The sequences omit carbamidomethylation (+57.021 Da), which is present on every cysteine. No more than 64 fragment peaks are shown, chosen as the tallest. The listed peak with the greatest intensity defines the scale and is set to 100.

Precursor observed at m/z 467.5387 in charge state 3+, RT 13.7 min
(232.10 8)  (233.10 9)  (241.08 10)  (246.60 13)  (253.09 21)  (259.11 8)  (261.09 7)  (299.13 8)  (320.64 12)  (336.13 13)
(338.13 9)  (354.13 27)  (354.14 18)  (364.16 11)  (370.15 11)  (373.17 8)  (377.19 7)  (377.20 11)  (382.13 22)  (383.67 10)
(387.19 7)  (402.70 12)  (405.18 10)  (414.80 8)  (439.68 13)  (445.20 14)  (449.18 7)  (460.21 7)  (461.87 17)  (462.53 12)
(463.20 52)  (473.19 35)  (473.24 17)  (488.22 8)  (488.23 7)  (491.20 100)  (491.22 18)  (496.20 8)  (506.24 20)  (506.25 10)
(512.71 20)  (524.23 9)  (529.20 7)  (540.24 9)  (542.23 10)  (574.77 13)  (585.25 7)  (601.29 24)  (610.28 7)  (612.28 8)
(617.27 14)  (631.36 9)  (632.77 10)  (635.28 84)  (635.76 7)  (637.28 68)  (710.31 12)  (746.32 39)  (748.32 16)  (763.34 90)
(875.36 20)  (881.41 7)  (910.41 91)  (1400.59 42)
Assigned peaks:
y3+ +MAR: 377.19
y4+ +E: 506.24
y5+ +E: 635.28
y6+ +Q: 763.34
y7+ +F: 910.41
y8++ +H: 524.23
y9++ +T: 574.77
b2+ +HD: 253.09
b3+ +T: 354.14
b4+ +H: 491.20
b6++ +FQ: 383.67
b8++ +EE: 512.71
y4-H2O+: 488.23
y5-H2O+: 617.27
y6-NH3+: 746.32
y6-H2O++: 373.17
b3-H2O+: 336.13
b4-H2O+: 473.19
b6-H2O+: 748.32
b7-NH3++: 439.68
a4+: 463.20
precursor-NH3+++: 461.87
internal FQE: 405.18
Likeliest peptide: HDTHFQEEMAR, 0.99
Modified residues: none; Elemental formula: C58H85N19O20S; Calculated mass: 1399.5939 Da; Neutral mass: 1399.594 Da; Order taken from the database: H1-D2, M9-R11

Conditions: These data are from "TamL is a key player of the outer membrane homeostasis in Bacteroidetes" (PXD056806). The analysed material came from Flavobacterium johnsoniae. Sample conditions: medium: CYE medium. enzyme=trypsin. MS used: timsTOF Pro.